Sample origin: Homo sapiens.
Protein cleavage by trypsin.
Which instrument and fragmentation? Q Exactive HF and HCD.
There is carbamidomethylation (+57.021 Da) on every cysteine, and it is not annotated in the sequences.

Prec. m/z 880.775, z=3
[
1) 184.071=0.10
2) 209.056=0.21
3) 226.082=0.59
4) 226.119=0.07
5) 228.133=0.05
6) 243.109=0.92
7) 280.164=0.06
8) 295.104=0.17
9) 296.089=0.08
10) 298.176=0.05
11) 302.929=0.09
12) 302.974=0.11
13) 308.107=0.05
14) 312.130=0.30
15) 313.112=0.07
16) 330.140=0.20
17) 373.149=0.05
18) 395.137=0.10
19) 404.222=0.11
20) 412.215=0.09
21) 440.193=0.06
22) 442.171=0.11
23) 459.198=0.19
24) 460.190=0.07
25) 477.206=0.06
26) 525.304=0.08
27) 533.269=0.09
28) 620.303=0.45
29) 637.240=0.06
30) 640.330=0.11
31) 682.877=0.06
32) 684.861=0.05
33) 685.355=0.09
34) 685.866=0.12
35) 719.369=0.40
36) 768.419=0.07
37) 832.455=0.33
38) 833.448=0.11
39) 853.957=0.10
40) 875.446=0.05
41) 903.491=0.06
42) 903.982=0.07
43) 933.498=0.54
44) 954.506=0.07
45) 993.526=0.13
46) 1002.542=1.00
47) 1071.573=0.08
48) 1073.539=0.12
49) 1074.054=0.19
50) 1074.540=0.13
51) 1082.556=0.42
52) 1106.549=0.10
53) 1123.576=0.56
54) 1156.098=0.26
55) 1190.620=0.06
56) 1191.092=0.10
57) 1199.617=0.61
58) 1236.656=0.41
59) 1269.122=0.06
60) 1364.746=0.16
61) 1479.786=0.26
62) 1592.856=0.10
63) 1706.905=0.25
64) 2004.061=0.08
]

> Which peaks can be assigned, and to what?
y3 404.222; y4 533.269; y5 620.303; y6 719.369; y7 832.455; y8 933.498; y9 1123.576; y10 1236.656; y11 1364.746; y11(2+) 682.877; y12 1479.786; y13 1592.856; y14 1706.905; y14(2+) 853.957; y15(2+) 903.491; y17 2004.061; y17(2+) 1002.542; y18(2+) 1082.556; y19(2+) 1156.098; y20(2+) 1199.617; b2 243.109; b3 330.140; b4 477.206; b5 637.240; y9-17 1106.549; y17-18(2+) 993.526; y18-18(2+) 1073.539; y18-17(2+) 1074.054; y20-17(2+) 1191.092; b2-17 226.082; b3-18 312.130; b3-17 313.112; b4-18 459.198; b4-17 460.190; internal NL 228.133; internal PTV-18 280.164; internal PTV 298.176; internal FC 308.107; internal SFC 395.137; internal PTVNL 525.304; internal PTVNLD 640.330

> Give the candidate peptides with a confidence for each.
NQSFCPTVNLDKLW[Trp->Kynurenin]TLVSEQTR
Certainty: 90%

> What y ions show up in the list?
y3, y4, y5, y6, y7, y8, y9, y10, y11, y12, y13, y14, y15, y17, y18, y19 and y20.